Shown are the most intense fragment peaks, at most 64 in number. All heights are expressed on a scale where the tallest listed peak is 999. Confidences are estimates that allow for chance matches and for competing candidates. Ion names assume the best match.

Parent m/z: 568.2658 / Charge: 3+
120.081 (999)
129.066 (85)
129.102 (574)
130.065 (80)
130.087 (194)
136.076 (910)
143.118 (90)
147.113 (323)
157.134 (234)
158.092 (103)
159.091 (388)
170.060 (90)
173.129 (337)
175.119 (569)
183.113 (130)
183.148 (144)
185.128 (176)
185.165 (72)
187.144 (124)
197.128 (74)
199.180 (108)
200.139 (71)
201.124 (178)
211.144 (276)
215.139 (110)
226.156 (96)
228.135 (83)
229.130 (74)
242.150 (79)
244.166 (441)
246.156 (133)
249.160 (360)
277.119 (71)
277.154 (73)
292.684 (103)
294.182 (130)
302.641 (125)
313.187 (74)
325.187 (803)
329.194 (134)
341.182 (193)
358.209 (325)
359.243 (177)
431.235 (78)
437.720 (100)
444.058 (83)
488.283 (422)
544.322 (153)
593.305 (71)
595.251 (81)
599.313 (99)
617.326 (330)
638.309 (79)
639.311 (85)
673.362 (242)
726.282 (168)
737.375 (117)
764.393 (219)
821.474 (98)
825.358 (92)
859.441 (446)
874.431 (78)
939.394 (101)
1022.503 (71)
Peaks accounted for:
mz,ion
120.081,imm. F
175.119,y1
488.283,y4
617.326,y5
764.393,y6
359.243,y3
726.282,b6
246.156,y2
158.092,y1-NH3
939.394,b8
599.313,y5-H2O
825.358,b7
229.130,y2-NH3
Proposed peptide: MNVHEDVNFEELAR, probability 0.99
Calculated monoisotopic mass: 1701.7781 Da
Matched intensity: 27%
Protein: 26s protease regulatory subunit 6a (EmuJ_001190500, A0A068XYP6)
Location: 360-373
Measured neutral mass: 1701.776 Da

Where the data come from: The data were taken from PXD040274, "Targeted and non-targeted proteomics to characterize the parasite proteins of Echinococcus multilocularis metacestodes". The sample was sourced from Echinococcus multilocularis. Experimental condition: material: metacestode vesicle tissue; method: nanoLC C18, Q Exactive, data-dependent label-free. The protease here was trypsin. Note that fragmentation was by HCD.